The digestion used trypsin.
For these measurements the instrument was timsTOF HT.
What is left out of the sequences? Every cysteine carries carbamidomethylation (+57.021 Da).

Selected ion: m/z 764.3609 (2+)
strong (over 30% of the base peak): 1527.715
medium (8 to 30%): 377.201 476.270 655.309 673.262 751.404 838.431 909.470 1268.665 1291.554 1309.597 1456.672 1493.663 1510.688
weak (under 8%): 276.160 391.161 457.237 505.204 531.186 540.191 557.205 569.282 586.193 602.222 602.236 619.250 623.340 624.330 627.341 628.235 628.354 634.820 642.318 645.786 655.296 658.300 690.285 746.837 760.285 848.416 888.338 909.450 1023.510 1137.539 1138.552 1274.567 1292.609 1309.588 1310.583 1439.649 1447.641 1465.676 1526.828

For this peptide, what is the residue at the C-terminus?
K, lysine.

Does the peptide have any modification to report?
No, none to report.

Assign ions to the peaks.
{"276.160": "y2", "377.201": "y3", "391.161": "b4", "476.270": "y4", "505.204": "b5", "569.282": "y10²⁺", "602.222": "b6-NH3", "619.250": "b6", "623.340": "y5", "655.309": "y12²⁺", "673.262": "b7-NH3", "690.285": "b7", "751.404": "y6", "760.285": "b8-NH3", "838.431": "y7", "888.338": "b9-NH3", "909.470": "y8", "1023.510": "y9", "1137.539": "y10", "1138.552": "y10 13C", "1309.597": "y12", "1439.649": "y13-NH3", "1456.672": "y13", "1527.715": "precursor"}

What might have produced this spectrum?
AFGDNNASQFVTEK, probability 0.99

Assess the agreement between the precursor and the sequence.
The calculated m/z comes out at 764.3573, for an error of +4.7 ppm.

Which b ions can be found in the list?
b4, b5, b6 and b7.

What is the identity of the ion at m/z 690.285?
Ion: b7. m/z: 690.285. Corresponds to the first 7 residues (AFGDNNA), charge 1+.